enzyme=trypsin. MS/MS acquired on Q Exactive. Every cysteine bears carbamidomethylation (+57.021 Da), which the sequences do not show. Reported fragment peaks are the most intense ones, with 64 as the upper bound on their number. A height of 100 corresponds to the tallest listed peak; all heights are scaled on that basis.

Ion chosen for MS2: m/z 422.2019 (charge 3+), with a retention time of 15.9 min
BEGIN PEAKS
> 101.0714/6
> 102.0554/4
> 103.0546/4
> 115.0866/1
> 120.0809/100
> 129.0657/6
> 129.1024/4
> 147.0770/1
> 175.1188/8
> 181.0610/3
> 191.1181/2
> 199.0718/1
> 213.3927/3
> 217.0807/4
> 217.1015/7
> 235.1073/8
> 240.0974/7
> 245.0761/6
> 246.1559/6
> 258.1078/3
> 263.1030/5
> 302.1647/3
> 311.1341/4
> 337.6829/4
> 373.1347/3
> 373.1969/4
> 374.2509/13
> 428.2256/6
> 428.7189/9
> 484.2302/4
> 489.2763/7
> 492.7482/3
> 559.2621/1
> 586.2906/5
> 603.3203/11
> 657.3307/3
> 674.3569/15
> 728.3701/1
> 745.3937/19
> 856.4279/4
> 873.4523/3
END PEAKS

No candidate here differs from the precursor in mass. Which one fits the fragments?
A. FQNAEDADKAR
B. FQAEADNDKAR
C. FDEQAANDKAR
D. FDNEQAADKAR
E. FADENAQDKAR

Final answer: C, FDEQAANDKAR. Tally of matched b and y ions: 5 for A, 7 for B, 13 for C, 6 for D and 5 for E.

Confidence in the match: 0.99
Peak identities:
imm(F) 120.0809
y7 745.3937
y6 674.3569
y3 374.2509
y5 603.3203
y8-17^2+ 428.7189
a2 235.1073
y1 175.1188
y4 489.2763
internal-EQ-18 240.0974
internal-DE 245.0761
imm(Q) 101.0714
y8-18^2+ 428.2256
y2 246.1559
b2 263.1030
y5-17 586.2906
internal-DE-28 217.0807
y6^2+ 337.6829
y7^2+ 373.1969
y8-17 856.4279
imm(E) 102.0554
internal-DEQ 373.1347
y6-17 657.3307
y5^2+ 302.1647
y8 873.4523
y9-18^2+ 492.7482
internal-EQ 258.1078
y7-17 728.3701
y10^2+ 559.2621